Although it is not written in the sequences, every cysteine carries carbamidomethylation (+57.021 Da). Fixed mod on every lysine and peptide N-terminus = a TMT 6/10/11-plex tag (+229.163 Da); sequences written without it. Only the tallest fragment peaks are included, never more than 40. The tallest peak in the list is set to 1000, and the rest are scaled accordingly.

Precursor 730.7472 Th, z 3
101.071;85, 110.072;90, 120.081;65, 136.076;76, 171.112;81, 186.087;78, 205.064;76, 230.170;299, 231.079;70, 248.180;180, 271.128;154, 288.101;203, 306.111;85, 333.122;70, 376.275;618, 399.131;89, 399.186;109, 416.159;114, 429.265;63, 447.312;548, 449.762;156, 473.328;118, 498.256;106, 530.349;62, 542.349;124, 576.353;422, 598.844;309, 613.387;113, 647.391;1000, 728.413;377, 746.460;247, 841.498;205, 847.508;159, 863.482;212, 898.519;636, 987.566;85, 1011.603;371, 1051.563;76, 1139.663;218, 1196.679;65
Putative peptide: QALADLGIQGM(ox)TVAEAK - 99%
Modified residues: oxidation on M11
Chemical formula: C89[13C]8H166N22[15N]2O30S
Calculated mass: 2189.2131 Da
Precursor error: +3.0 ppm
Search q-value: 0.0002
Fragment ions:
y1+: 376.275
y2+: 447.312
y3+: 576.353
y4+: 647.391
y5+: 746.460
y6+: 847.508
y8+: 1051.563
b2+: 429.265
b3+: 542.349
b4+: 613.387
b5+: 728.413
b6+: 841.498
b7+: 898.519
b8+: 1011.603
b9+: 1139.663
b10+: 1196.679
y8-CH4SO+: 987.566
internal LG: 171.112
internal QG: 186.087
internal GM(ox): 205.064
internal GM(ox)T-H2O: 288.101
internal GM(ox)T: 306.111
internal QGM(ox): 333.122
Imm-Q: 101.071
whole tag: 230.170

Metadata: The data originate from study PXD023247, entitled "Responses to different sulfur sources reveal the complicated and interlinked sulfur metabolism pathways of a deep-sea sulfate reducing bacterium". Sample origin: Oceanidesulfovibrio marinus. The sample: run type: fraction series; strain: CS1; material: cells. Digest: trypsin. Recorded with HCD fragmentation (instrument: Q Exactive Plus).